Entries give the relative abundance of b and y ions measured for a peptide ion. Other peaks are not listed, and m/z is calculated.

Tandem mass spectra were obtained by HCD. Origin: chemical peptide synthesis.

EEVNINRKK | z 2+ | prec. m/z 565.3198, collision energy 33
147.11	41	y1
259.09	100	b2
275.21	23	y2
386.74	15	y6(2+)
431.31	15	y3
436.28	13	y7(2+)
545.35	72	y4

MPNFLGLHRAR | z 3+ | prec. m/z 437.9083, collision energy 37
175.12	34	y1
229.10	4	b2
246.16	11	y2
270.16	5	y4(2+)
326.70	3	y5(2+)
343.14	2	b3
355.21	34	y6(2+)
402.26	3	y3
411.76	29	y7(2+)
485.29	49	y8(2+)
539.32	8	y4
542.31	100	y9(2+)
590.84	56	y10(2+)
652.40	3	y5
709.42	15	y6
822.51	7	y7
969.57	2	y8
1083.62	2	y9

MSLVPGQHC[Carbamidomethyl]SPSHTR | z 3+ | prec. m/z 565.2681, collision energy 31
175.12	1	y1
219.08	5	b2
332.16	7	b3
431.23	1	b4
491.22	6	y8(2+)
583.76	6	y10(2+)
597.31	4	y5
632.29	100	y11(2+)
681.82	13	y12(2+)
684.34	6	y6
738.36	4	y13(2+)
781.88	12	y14(2+)
844.37	7	y7
981.43	5	y8
1166.51	2	y10
1263.56	4	y11

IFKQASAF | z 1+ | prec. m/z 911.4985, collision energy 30
261.16	16	b2
389.25	23	b3
517.31	100	b4
523.25	14	y5
588.35	49	b5
651.35	55	y6
675.38	18	b6
746.42	23	b7
798.41	17	y7

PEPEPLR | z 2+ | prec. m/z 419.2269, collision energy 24
175.12	2	y1
227.10	38	b2
306.18	22	y5(2+)
385.26	11	y3
514.30	2	y4
611.35	100	y5
740.39	6	y6